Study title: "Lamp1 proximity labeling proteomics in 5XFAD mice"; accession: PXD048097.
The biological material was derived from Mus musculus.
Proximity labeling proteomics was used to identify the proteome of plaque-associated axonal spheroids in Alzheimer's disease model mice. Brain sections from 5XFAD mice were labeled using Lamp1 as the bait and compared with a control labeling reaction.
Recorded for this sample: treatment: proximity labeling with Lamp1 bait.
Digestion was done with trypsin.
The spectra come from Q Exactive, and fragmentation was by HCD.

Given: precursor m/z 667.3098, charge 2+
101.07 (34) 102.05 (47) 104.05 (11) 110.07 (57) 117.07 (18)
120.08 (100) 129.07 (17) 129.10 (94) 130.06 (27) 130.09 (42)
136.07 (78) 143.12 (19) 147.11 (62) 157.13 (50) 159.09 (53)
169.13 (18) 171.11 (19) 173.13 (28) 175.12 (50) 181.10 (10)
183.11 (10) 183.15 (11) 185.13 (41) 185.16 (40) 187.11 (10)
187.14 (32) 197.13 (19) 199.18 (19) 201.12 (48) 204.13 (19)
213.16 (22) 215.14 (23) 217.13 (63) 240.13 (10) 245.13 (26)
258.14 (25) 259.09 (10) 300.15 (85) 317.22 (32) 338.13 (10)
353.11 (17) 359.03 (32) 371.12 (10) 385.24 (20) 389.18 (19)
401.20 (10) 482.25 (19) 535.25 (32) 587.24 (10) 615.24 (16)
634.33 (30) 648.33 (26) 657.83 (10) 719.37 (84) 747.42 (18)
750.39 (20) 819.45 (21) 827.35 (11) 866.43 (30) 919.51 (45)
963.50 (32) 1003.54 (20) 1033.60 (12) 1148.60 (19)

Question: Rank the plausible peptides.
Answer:
1. (pyro)-QDGSPFAIEQMK (0.99)

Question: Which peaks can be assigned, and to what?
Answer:
101.07	imm Q
102.05	imm E
104.05	imm M
120.08	imm F
129.10	y1-18
130.09	y1-17
147.11	y1
353.11	b4-18
371.12	b4
389.18	y3-17
482.25	y8^2
535.25	y4
587.24	a6
615.24	b6
648.33	y5
719.37	y6
866.43	y7
963.50	y8

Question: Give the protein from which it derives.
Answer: 3-hydroxyisobutyryl-CoA hydrolase, mitochondrial (Hibch, Q8QZS1), residues 285 to 296.

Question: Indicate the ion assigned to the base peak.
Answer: m/z 120.08 is labelled imm F, which refers to the immonium ion of phenylalanine.

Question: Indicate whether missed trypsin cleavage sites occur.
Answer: None.